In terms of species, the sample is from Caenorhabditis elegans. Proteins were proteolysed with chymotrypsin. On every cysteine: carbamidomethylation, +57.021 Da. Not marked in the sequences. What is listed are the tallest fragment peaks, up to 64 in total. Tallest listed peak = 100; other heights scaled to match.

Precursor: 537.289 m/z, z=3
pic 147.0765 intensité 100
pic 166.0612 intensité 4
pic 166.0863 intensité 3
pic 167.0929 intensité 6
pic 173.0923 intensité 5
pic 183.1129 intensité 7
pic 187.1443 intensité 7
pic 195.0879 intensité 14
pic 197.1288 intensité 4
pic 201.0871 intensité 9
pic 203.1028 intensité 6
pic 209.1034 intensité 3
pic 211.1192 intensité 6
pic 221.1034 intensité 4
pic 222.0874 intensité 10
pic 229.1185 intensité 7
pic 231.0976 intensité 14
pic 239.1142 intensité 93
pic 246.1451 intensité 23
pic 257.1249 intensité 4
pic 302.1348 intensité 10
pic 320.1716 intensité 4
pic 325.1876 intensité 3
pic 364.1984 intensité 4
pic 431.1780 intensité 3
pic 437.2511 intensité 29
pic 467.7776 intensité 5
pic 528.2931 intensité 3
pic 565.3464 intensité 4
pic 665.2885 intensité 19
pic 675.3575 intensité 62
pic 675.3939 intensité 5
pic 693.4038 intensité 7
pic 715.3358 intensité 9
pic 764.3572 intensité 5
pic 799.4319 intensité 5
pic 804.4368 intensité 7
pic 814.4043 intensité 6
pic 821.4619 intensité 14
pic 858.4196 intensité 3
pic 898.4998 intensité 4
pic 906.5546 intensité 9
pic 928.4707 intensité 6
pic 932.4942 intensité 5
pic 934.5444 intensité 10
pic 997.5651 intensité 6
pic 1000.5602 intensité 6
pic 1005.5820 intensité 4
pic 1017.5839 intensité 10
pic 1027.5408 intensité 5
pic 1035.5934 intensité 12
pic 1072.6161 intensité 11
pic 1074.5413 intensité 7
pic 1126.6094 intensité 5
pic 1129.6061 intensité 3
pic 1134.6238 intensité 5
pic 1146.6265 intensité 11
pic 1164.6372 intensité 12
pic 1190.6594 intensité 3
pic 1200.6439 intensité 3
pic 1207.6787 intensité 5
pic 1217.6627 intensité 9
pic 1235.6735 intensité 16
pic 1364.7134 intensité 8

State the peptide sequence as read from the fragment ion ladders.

The precursor at m/z 537.289, charge 3+, has a neutral mass of 1608.845 Da.

b series read N-terminus first; origin at a proton (1.007):
b2 239.1142: +238.1069 = possibly H + T
b4 437.2511: +198.1369 = tentatively V + V
b5 565.3464: +128.0953 = K
b6 693.4038: +128.0574 = Q
b7 821.4619: +128.0581 = Q
b8 934.5444: +113.0825 = L/I
b9 1035.5934: +101.0490 = T
b10 1164.6372: +129.0438 = E
b11 1235.6735: +71.0363 = A
b12 1364.7134: +129.0399 = E
How far from the last b ion to MH+ minus water? 227.13 = possibly A + R, or L/I + N, or Q + V

That gives [238.1069][198.1369]KQQLTEAE[227.13]; these steps do not settle the rest. Leu and Ile weigh the same, so both are written L.

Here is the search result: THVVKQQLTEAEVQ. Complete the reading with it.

The gap of 238.1069 is TH, calculated 238.107.
The gap of 198.1369 is VV, calculated 198.137.
The gap of 227.13 is VQ, calculated 227.127.
The whole peptide comes to 1608.847 Da, against 1608.845 measured.

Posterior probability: 99%
Peak annotations:
147.0765,y1 +Q
246.1451,y2 +V
239.1142,b2 +TH
437.2511,b4 +VV
565.3464,b5 +K
693.4038,b6 +Q
821.4619,b7 +Q
934.5444,b8 +L
467.7776,b8^2
1035.5934,b9 +T
1164.6372,b10 +E
1235.6735,b11 +A
1364.7134,b12 +E
229.1185,y2-17
221.1034,b2-18
320.1716,b3-18
675.3939,b6-18
804.4368,b7-17
1017.5839,b9-18
1146.6265,b10-18
1217.6627,b11-18
211.1192,a2
906.5546,a8
1207.6787,a11
173.0923,internal EA-28
201.0871,internal EA
203.1028,internal TE-28
231.0976,internal TE
257.1249,internal QQ
302.1348,internal TEA
431.1780,internal TEAE